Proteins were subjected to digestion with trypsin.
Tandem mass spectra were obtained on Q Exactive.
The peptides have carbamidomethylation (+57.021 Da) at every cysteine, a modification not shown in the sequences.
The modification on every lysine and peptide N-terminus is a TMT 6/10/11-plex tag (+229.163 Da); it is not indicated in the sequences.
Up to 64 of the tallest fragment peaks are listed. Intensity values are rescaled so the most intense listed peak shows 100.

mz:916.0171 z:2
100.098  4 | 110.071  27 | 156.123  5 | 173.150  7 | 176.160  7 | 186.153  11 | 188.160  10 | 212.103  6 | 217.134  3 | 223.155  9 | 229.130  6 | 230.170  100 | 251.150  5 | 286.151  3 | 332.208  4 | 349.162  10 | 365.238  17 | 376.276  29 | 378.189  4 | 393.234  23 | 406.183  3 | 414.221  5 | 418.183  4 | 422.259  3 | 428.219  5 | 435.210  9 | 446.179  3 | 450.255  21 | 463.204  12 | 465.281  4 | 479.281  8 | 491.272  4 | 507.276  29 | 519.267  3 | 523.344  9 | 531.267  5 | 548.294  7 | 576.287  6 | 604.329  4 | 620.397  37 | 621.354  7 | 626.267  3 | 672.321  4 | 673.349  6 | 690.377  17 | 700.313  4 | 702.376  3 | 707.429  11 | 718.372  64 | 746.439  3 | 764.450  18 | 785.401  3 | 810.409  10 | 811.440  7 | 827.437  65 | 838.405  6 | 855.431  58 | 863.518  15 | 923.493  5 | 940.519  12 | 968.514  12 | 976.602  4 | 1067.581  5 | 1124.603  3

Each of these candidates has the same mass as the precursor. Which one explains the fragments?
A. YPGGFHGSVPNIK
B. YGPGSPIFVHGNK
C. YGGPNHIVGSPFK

Answer: C
Series b and y, matched ions: 3 for A, 4 for B and 17 for C.

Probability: 0.99
Marked peaks:
110.071: imm H
212.103: internal PN
223.155: internal HI-CO
230.170: tag ion
251.150: internal HI
349.162: internal PNH
365.238: a1
376.276: y1
393.234: b1
406.183: internal GPNH
422.259: a2
428.219: b6++
450.255: b2
479.281: a3
507.276: b3
523.344: y2
604.329: b4
620.397: y3
690.377: a5
707.429: y4
718.372: b5
746.439: y5-H2O
764.450: y5
827.437: a6
838.405: b6-NH3
855.431: b6
863.518: y6
940.519: a7
968.514: b7
976.602: y7
1067.581: b8
1124.603: b9